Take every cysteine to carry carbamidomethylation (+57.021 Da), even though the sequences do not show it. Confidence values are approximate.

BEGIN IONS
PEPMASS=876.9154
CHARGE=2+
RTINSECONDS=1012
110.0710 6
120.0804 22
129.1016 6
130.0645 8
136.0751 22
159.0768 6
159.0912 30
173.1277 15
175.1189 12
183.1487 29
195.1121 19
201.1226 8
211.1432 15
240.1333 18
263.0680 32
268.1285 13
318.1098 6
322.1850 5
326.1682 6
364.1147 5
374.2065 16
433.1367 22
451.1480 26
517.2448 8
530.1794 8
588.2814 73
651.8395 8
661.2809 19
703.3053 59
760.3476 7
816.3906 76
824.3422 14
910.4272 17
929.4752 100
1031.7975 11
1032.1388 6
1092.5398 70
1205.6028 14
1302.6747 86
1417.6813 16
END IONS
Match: STM(ox)DPLYLLDANNNR
How sure: confident
Elemental formula: C73H117N21O27S
Precursor error: +0.8 ppm
Backbone bonds with an ion: 9 of 14
Protein match: Uncharacterized protein (DDB_G0291175, Q54F09)
Measured neutral mass: 1751.816 Da
Residues the ladder does not order: S1-M3, P5-L6
Peak annotations: 136.0751 (imm Y); 175.1189 (y1); 183.1487 (PL-CO internal); 211.1432 (PL internal); 263.0680 (M(ox)D internal); 318.1098 (b3-H2O); 326.1682 (DPL internal); 364.1147 (TM(ox)D internal); 374.2065 (PLY internal); 433.1367 (b4-H2O); 451.1480 (b4); 517.2448 (y4); 588.2814 (y5); 651.8395 (y11++); 661.2809 (b6); 703.3053 (y6); 760.3476 (b7-CH4SO); 816.3906 (y7); 824.3422 (b7); 929.4752 (y8); 1092.5398 (y9); 1302.6747 (y11); 1417.6813 (y12)

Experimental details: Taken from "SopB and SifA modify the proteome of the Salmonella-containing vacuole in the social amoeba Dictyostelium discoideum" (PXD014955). The study's record names Dictyostelium discoideum and Salmonella enterica subsp. enterica serovar Typhimurium str. 14028S. Recorded for this sample: fraction: gel slice 3. The peptides result from digestion with trypsin. The spectra come from Q Exactive, and fragmentation was by HCD.